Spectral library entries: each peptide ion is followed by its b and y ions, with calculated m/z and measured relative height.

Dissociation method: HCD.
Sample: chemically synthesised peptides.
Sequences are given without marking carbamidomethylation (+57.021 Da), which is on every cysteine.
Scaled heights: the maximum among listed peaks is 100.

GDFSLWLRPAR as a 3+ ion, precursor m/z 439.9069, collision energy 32
```
productMz: 173.056; I: 7; label: b2
productMz: 175.119; I: 6; label: y1
productMz: 250.159; I: 1; label: y4++
productMz: 306.701; I: 5; label: y5++
productMz: 343.209; I: 7; label: y3
productMz: 399.740; I: 18; label: y6++
productMz: 456.282; I: 36; label: y7++
productMz: 499.798; I: 100; label: y8++
productMz: 573.333; I: 70; label: y9++
productMz: 630.846; I: 1; label: y10++
```

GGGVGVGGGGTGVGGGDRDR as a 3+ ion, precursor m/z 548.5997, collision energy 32
```
productMz: 172.072; I: 5; label: b3
productMz: 175.119; I: 9; label: y1
productMz: 271.140; I: 5; label: b4
productMz: 328.162; I: 7; label: b5
productMz: 366.673; I: 1; label: y7++
productMz: 427.230; I: 3; label: b6
productMz: 444.718; I: 2; label: y9++
productMz: 446.247; I: 4; label: y3
productMz: 523.752; I: 2; label: y11++
productMz: 552.263; I: 6; label: y12++
productMz: 580.774; I: 15; label: y13++
productMz: 609.284; I: 100; label: y14++
productMz: 658.819; I: 20; label: y15++
productMz: 687.329; I: 85; label: y16++
productMz: 736.864; I: 2; label: y17++
productMz: 765.374; I: 2; label: y18++
```

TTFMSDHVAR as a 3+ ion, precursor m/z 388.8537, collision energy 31
```
productMz: 203.103; I: 14; label: b2
productMz: 241.645; I: 20; label: y4++
productMz: 246.156; I: 20; label: y2
productMz: 299.159; I: 8; label: y5++
productMz: 342.675; I: 34; label: y6++
productMz: 345.224; I: 24; label: y3
productMz: 408.195; I: 51; label: y7++
productMz: 481.729; I: 21; label: y8++
productMz: 482.283; I: 48; label: y4
productMz: 532.253; I: 1; label: y9++
productMz: 597.310; I: 18; label: y5
productMz: 684.342; I: 100; label: y6
productMz: 815.383; I: 44; label: y7
productMz: 962.451; I: 1; label: y8
```

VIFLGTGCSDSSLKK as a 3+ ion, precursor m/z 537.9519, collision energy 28
```
productMz: 147.113; I: 5; label: y1
productMz: 213.160; I: 30; label: b2
productMz: 275.208; I: 3; label: y2
productMz: 360.228; I: 9; label: b3
productMz: 462.726; I: 2; label: y8++
productMz: 475.324; I: 1; label: y4
productMz: 491.237; I: 6; label: y9++
productMz: 541.761; I: 8; label: y10++
productMz: 562.356; I: 6; label: y5
productMz: 570.272; I: 53; label: y11++
productMz: 626.814; I: 34; label: y12++
productMz: 700.348; I: 100; label: y13++
productMz: 756.890; I: 9; label: y14++
productMz: 764.415; I: 7; label: y7
productMz: 924.445; I: 4; label: y8
productMz: 981.467; I: 12; label: y9
productMz: 1082.515; I: 4; label: y10
productMz: 1139.536; I: 22; label: y11
productMz: 1252.620; I: 1; label: y12
```